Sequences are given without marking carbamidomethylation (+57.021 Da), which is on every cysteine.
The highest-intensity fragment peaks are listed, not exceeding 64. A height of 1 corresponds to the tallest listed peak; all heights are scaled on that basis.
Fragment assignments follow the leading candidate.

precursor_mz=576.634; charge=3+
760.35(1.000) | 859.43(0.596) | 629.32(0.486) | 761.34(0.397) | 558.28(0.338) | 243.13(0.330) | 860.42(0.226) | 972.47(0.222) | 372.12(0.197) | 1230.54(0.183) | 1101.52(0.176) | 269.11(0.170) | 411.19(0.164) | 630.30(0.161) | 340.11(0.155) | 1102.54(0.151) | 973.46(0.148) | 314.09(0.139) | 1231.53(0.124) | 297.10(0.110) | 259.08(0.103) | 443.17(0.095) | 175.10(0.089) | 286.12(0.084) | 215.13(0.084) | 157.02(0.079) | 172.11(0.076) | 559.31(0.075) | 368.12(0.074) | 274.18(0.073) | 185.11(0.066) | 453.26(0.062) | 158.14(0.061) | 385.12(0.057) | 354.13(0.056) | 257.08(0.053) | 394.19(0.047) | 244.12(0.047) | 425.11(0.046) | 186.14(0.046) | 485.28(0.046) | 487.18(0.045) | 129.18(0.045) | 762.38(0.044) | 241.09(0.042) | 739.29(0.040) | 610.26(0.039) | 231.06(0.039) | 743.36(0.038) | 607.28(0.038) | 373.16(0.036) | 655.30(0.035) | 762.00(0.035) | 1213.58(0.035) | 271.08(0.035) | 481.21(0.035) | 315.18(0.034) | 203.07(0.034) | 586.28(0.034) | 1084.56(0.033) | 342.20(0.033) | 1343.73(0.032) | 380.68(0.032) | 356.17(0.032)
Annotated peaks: y1 (175.10), y2 (274.18), y3 (411.19), y4 (558.28), y5 (629.32), y6 (760.35), y6^2 (380.68), y7 (859.43), y8 (972.47), y9 (1101.52), y10 (1230.54), y11 (1343.73), b3 (243.13), b4 (314.09), b5 (385.12), y1-H2O (157.02), y2-NH3 (257.08), y3-NH3 (394.19), y9-NH3 (1084.56), y10-NH3 (1213.58), b4-NH3 (297.10), b6-NH3 (481.21), b7-NH3 (610.26), b8-NH3 (739.29), a3 (215.13), a4 (286.12), y4 13C (559.31), y5 13C (630.30), y6 13C (761.34), y7 13C (860.42), y8 13C (973.46), y9 13C (1102.54), y10 13C (1231.53)
ID: AGNAALEELVMAFHVR
Confidence in the match: firm
Molecular formula: C76H122N22O22S
Calculated mass: 1726.8825 Da
Matched intensity: 75%
Cleavages seen: 13 of 15
Protein: 2-isopropylmalate synthase (leuA, Q112U2)
Location: 242-257
Order not fixed by the main ion series: A1-N3

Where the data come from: The origin of the sample is Trichodesmium erythraeum IMS101. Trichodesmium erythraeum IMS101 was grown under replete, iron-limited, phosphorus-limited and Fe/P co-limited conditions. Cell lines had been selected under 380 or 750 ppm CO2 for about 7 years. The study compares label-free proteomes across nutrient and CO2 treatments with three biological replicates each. Conditions of this sample: strain: IMS101. Protease: trypsin. Instrument | Orbitrap Fusion. Fragments were measured at unit resolution, so match them within 0.5 m/z.